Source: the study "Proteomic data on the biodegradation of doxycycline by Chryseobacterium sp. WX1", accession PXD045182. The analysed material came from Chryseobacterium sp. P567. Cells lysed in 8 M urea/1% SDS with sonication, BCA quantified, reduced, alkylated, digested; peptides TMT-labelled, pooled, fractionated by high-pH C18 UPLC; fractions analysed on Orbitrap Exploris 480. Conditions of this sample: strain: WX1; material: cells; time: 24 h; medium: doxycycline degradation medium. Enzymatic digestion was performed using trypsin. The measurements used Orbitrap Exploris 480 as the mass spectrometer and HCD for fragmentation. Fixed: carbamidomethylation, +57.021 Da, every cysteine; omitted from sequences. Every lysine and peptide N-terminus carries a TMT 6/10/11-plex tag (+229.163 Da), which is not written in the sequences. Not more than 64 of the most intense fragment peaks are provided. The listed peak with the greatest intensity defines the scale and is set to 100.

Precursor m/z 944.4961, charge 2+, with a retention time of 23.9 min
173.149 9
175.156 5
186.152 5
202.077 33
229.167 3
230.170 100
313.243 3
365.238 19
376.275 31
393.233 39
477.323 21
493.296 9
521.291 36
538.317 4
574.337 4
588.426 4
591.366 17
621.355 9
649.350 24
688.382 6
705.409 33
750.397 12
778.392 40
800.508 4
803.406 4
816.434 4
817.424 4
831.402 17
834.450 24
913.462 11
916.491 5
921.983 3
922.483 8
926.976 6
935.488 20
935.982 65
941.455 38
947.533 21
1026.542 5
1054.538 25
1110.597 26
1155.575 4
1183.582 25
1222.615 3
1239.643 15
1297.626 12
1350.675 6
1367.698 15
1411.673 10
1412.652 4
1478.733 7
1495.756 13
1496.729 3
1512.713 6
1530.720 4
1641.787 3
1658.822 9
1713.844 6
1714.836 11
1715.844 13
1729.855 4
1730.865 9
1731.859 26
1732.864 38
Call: YQQEYLENNTK
P(correct): 99%
Molecular formula: C78[13C]8H132N18[15N]2O27; Monoisotopic mass: 1886.9780 Da; Precursor mass error: -0.2 ppm; Bonds covered: 10 of 10; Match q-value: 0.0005; Neutral mass: 1886.978 Da; Residues the ladder does not order: none
Fragment matches: y1 at 376.275; y2 at 477.323; y3 at 591.366; y4 at 705.409; y5 at 834.450; y6 at 947.533; y7 at 1110.597; y8 at 1239.643; y9 at 1367.698; y10 at 1495.756; b1 at 393.233; b2 at 521.291; b3 at 649.350; b4 at 778.392; b5 at 941.455; b6 at 1054.538; b7 at 1183.582; b8 at 1297.626; b9 at 1411.673; b10 at 1512.713; y3-NH3 at 574.337; y4-NH3 at 688.382; y5-H2O at 816.434; y5-NH3 at 817.424; y8-NH3 at 1222.615; y9-NH3 at 1350.675; y10-NH3 at 1478.733; a1 at 365.238; a2 at 493.296; a3 at 621.355; a4 at 750.397; a5 at 913.462; a6 at 1026.542; parent-H2O++ at 935.488; parent-NH3++ at 935.982; cleaved tag at 230.170